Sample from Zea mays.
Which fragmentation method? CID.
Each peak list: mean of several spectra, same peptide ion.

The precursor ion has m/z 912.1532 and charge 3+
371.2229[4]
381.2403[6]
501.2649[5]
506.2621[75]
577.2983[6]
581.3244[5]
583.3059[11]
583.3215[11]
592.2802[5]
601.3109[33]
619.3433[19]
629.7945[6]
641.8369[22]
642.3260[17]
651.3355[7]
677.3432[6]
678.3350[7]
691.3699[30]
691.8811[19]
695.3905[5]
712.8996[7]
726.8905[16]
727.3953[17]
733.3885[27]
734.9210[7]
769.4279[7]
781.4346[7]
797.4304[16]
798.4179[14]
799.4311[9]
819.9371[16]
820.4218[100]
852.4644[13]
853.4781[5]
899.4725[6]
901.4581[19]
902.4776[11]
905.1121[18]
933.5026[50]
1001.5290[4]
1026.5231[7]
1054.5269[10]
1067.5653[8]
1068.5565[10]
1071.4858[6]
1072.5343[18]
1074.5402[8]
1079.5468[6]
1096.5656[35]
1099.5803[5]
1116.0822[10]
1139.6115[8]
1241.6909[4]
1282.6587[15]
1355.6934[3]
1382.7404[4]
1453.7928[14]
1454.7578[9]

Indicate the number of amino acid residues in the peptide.
The peptide has 25 residues.

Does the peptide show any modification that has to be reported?
No, none to report.

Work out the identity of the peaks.
506.2621 is y4+ | 619.3433 is y5+ | 733.3885 is y6+ | 820.4218 is y7+ | 933.5026 is y8+ | 1096.5656 is y9+ | 677.3432 is y11++ | 1067.5653 is y19++ | 371.2229 is b4+ | 601.3109 is b6+ | 797.4304 is b8+ | 1072.5343 is b11+ | 1282.6587 is b13+ | 1079.5468 is y9-NH3+ | 583.3059 is b6-H2O+ | 1054.5269 is b11-H2O+ | 769.4279 is a8+ | 381.2403 is int. PLVA

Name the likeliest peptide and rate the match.
- IGSLETPVTSSPLVAWYLSNLPAYR (firm)

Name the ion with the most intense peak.
m/z 820.4218 corresponds to y7+, i.e. the last 7 residues (SNLPAYR), charge 1+.

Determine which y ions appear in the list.
y4, y5, y6, y7, y8, y9, y11 and y19.

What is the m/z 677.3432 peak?
The ion y11++ gives the peak at m/z 677.3432; it corresponds to the last 11 residues (AWYLSNLPAYR), charge 2+.

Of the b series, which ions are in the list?
b4, b6, b8, b11 and b13.